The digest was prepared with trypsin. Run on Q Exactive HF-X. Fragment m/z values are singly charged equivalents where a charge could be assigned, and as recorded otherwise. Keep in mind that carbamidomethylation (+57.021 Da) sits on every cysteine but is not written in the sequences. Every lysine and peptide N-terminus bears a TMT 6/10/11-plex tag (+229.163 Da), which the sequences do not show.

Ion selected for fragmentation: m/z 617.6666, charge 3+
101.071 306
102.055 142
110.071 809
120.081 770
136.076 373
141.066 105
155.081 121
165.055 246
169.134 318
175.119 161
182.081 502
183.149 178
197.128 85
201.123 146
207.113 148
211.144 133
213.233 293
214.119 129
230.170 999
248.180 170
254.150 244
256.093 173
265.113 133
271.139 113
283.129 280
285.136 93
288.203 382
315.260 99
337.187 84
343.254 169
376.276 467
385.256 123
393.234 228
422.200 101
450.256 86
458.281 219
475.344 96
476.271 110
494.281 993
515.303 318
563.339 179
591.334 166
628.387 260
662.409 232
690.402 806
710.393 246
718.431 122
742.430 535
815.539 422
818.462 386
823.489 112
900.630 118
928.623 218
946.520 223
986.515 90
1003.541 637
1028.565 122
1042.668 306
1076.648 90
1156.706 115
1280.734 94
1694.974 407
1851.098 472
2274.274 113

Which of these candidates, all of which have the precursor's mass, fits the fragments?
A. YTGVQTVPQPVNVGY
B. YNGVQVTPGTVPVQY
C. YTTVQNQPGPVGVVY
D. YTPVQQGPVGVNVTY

Which one? D, YTPVQQGPVGVNVTY. Matched b and y ions stand at 3 for A, 2 for B, 3 for C and 9 for D.

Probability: 99%
Fragment matches: 101.071 is imm Q, 136.076 is imm Y, 182.081 is y1, 230.170 is tag ion, 254.150 is internal GPV, 271.139 is internal GVN, 283.129 is y2, 393.234 is b1, 476.271 is b2-H2O, 494.281 is b2, 563.339 is a3, 591.334 is b3, 662.409 is a4, 690.402 is b4, 818.462 is b5, 946.520 is b6, 986.515 is b7-NH3, 1003.541 is b7